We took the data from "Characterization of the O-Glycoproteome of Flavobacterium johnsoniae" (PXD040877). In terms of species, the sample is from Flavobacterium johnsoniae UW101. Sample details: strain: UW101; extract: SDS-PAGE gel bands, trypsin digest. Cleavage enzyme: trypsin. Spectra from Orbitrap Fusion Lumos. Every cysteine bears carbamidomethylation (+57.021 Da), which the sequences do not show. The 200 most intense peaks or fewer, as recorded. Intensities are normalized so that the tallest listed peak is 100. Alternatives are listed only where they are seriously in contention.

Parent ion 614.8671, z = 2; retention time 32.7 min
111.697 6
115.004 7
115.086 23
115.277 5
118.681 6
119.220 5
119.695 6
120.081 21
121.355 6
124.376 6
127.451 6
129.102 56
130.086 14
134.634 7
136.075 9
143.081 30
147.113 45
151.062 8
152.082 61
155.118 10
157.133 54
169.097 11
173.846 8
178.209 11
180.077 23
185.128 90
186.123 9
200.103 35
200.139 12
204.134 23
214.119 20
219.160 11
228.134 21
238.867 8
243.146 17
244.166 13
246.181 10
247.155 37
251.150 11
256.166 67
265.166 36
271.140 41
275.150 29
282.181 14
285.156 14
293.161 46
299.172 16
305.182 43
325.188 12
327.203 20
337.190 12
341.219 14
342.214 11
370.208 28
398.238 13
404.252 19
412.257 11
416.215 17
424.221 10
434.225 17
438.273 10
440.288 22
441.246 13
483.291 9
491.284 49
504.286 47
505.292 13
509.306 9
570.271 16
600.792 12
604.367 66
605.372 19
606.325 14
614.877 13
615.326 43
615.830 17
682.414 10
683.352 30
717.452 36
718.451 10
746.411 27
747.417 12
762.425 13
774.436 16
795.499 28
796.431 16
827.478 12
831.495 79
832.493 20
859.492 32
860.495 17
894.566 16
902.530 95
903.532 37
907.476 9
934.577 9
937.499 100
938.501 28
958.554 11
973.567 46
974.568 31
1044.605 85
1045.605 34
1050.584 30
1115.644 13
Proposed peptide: LAAAANLISGTVK [almost certain, 99%]
Elemental formula: C54H97N15O17 | Matched intensity: 44% | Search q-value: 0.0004 | Organism: Flavobacterium johnsoniae
Assigned peaks: 129.102 = y1-H2O; 130.086 = y1-NH3; 147.113 = y1; 157.133 = a2; 185.128 = b2; 214.119 = internal AAA; 246.181 = y2; 256.166 = b3; 285.156 = internal AAAA; 299.172 = internal ANL; 327.203 = b4; 341.219 = internal NLI; 370.208 = internal AANL; 398.238 = b5; 404.252 = y4; 412.257 = internal ANLI; 491.284 = y5; 604.367 = y6; 605.372 = y6 isotope; 717.452 = y7; 718.451 = y7 isotope; 831.495 = y8; 832.493 = y8 isotope; 902.530 = y9; 903.532 = y9 isotope; 973.567 = y10; 974.568 = y10 isotope; 1044.605 = y11; 1045.605 = y11 isotope; 1115.644 = y12